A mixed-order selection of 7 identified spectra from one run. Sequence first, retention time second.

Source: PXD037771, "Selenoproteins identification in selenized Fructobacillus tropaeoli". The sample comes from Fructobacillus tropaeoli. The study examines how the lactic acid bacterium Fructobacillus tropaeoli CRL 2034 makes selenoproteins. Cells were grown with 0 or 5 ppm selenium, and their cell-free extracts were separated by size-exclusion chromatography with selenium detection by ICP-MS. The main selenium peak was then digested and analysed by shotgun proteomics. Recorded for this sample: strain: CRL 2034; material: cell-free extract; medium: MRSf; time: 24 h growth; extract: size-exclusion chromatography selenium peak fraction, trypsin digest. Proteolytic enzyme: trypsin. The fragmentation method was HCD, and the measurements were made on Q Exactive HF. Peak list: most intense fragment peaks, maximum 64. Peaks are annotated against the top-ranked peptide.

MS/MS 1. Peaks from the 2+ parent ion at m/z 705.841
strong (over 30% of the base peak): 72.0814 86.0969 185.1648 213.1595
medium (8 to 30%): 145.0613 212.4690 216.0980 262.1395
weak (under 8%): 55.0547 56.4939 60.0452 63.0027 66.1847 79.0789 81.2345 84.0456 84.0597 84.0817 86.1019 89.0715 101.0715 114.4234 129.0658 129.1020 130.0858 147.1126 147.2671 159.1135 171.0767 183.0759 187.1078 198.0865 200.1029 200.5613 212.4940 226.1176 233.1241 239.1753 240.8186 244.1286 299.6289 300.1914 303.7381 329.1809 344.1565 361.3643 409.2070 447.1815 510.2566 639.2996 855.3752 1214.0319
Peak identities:
60.0452 immonium S
72.0814 immonium V
84.0456 immonium E-H2O
84.0817 immonium K-NH3
86.0969 immonium L/I
101.0715 immonium Q
129.0658 GA internal
129.1020 y1-H2O
130.0858 y1-NH3
145.0613 SG internal
147.1126 y1
159.1135 VS-CO internal
185.1648 a2
187.1078 VS internal
198.0865 QS-H2O internal
200.1029 AQ internal
213.1595 b2
216.0980 QS internal
244.1286 y2-H2O
262.1395 y2
300.1914 b3
344.1565 SGAQ internal
409.2070 y3
510.2566 y4
639.2996 y5
855.3752 y7
Best hit: LVSGAQSEETFDK - 99%
RT: 32.9 min

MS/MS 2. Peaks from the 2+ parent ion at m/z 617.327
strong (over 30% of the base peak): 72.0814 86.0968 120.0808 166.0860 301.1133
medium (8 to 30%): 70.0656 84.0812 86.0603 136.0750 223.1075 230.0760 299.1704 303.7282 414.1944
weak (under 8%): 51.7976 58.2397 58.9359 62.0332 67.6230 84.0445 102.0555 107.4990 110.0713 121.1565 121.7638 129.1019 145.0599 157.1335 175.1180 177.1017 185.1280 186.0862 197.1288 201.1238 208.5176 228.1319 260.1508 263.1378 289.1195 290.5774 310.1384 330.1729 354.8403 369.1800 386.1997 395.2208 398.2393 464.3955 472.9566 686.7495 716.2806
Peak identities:
72.0814 immonium V
86.0968 immonium L/I
120.0808 immonium F
145.0599 SG internal
157.1335 AL-CO internal
166.0860 y1
185.1280 AL internal
186.0862 NA internal
201.1238 IS internal
223.1075 y2
228.1319 LN internal
230.0760 b2
299.1704 NAL internal
301.1133 b3
310.1384 y3
386.1997 a4
398.2393 NALV internal
414.1944 b4
Best hit: DNALVLNAISGF - 99%
RT: 75.8 min

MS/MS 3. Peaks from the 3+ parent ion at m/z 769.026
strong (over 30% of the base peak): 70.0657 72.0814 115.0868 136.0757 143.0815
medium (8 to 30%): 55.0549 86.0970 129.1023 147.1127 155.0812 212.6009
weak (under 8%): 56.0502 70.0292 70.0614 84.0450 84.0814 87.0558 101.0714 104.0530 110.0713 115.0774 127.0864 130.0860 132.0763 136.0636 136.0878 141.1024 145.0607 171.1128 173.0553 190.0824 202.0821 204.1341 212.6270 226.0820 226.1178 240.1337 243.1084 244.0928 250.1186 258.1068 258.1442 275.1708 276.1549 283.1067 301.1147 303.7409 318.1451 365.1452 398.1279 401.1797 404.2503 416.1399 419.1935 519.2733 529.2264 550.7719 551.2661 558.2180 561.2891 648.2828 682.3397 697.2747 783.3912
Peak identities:
70.0657 immonium P
72.0814 immonium V
84.0450 immonium E-H2O
84.0814 immonium K-NH3
86.0970 immonium L/I
87.0558 immonium N
101.0714 immonium Q
115.0868 a2
127.0864 PG-CO internal
129.1023 y1-H2O
130.0860 y1-NH3
136.0757 immonium Y
143.0815 b2
145.0607 N[Deamidated]G-CO internal
147.1127 y1
155.0812 PG internal
171.1128 VA internal
173.0553 N[Deamidated]G internal
202.0821 SN internal
226.1178 APG internal
244.0928 QD internal
258.1068 b3
258.1442 y2-H2O
276.1549 y2
301.1147 N[Deamidated]GQ internal
318.1451 PGY internal
365.1452 SNY internal
404.2503 y3
416.1399 N[Deamidated]GQD internal
419.1935 PGYT internal
519.2733 y4
550.7719 y9++
558.2180 b6
682.3397 y5
783.3912 y6
Best hit: AAN[Deamidated]GQDLSNYVAPGYTYDKEK - 98%
RT: 42.8 min

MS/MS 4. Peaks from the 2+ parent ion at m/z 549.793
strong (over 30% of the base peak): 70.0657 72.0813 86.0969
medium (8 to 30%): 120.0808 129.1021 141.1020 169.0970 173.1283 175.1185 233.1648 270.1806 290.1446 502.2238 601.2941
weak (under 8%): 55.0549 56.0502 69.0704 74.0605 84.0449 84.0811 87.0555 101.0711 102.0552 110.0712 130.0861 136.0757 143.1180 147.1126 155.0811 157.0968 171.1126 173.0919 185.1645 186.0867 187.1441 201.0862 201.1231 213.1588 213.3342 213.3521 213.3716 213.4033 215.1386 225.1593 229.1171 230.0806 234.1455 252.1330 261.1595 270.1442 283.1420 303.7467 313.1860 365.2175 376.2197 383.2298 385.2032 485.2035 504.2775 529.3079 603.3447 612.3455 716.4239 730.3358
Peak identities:
70.0657 immonium P
72.0813 immonium V
84.0449 immonium E-H2O
86.0969 immonium L/I
102.0552 immonium E
129.1021 a2
143.1180 GI-CO internal
157.0968 b2
171.1126 GI internal
175.1185 y1
185.1645 IV-CO internal
201.1231 VE-CO internal
213.1588 IV internal
229.1171 VE internal
270.1806 b3
290.1446 y2
502.2238 y4
601.2941 y5
730.3358 y6
Best hit: VGIVEVPDDR - 99%
RT: 41.1 min

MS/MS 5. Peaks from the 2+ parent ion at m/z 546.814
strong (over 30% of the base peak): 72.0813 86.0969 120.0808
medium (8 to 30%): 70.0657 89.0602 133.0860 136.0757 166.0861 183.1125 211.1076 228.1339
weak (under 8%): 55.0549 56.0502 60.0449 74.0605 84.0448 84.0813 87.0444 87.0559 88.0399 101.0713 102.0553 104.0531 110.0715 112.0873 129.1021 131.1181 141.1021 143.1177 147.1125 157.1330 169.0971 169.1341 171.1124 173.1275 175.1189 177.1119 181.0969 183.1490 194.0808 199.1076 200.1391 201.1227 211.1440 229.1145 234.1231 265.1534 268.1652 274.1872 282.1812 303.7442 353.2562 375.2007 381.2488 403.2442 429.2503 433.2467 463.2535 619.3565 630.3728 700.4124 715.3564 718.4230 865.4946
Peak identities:
70.0657 immonium P
72.0813 immonium V
74.0605 immonium T
86.0969 immonium L/I
87.0559 immonium N
112.0873 immonium R-NH3
120.0808 immonium F
166.0861 y1
171.1124 PT-CO internal
173.1275 TV-CO internal
181.0969 PT-H2O internal
183.1125 TV-H2O internal
199.1076 PT internal
200.1391 a2
201.1227 TV internal
211.1076 b2-NH3
228.1339 b2
265.1534 y2
375.2007 b3
403.2442 FVR internal
433.2467 y7++
463.2535 y4
619.3565 y5
630.3728 b5
700.4124 y6-H2O
718.4230 y6
865.4946 y7
Best hit: LNFVRPTVF - 99%
RT: 57.2 min

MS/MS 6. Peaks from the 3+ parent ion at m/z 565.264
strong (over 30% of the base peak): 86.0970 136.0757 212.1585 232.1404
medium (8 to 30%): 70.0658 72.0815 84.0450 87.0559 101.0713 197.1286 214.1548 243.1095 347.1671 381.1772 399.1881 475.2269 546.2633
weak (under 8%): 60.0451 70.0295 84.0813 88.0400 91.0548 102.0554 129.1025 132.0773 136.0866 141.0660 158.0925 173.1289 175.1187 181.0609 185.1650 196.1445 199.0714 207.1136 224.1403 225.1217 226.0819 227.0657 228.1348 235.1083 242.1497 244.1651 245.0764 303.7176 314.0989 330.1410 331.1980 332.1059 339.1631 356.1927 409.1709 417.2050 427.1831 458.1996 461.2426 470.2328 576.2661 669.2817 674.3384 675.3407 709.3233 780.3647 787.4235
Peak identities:
60.0451 immonium S
84.0450 immonium E-H2O
86.0970 immonium L/I
87.0559 immonium N
88.0400 immonium D
101.0713 immonium Q
102.0554 a1
136.0757 immonium Y
158.0925 y1-NH3
175.1187 y1
207.1136 AY-CO internal
214.1548 QL-CO internal
227.0657 b2-H2O
228.1348 IN internal
232.1404 y2
235.1083 AY internal
242.1497 QL internal
243.1095 NQ internal
245.0764 b2
314.0989 b3-H2O
330.1410 y3-NH3
332.1059 b3
347.1671 y3
356.1927 INQ internal
427.1831 b4-H2O
458.1996 y4-NH3
470.2328 NQLN internal
475.2269 y4
546.2633 y5
669.2817 b6-H2O
709.3233 y6
780.3647 y7
Best hit: EDSINQLNAYAQN[Deamidated]GR - 99%
RT: 40.7 min

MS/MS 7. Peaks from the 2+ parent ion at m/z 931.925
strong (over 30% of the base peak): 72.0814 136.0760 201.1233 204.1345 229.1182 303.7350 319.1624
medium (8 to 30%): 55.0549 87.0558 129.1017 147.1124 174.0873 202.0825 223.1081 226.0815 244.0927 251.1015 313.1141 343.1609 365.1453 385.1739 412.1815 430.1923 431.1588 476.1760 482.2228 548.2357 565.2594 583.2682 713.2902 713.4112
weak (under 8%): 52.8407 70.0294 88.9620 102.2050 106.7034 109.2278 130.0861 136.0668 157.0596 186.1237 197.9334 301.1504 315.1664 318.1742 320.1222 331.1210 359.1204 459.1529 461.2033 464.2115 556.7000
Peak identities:
72.0814 immonium V
87.0558 immonium N
129.1017 y1-H2O
130.0861 y1-NH3
136.0760 immonium Y
147.1124 y1
174.0873 NS-CO internal
186.1237 y2-H2O
201.1233 a2
202.0825 NS internal
204.1345 y2
223.1081 SY-CO internal
226.0815 EN-H2O internal
229.1182 b2
244.0927 EN internal
251.1015 SY internal
301.1504 y3-H2O
315.1664 a3
319.1624 y3
343.1609 b3
365.1453 NSY internal
412.1815 b4-H2O
430.1923 b4
464.2115 y4-H2O
482.2228 y4
565.2594 y5-H2O
583.2682 y5
Best hit: VENSYSATNVNTTYN[Deamidated]GK - 98%
RT: 32.7 min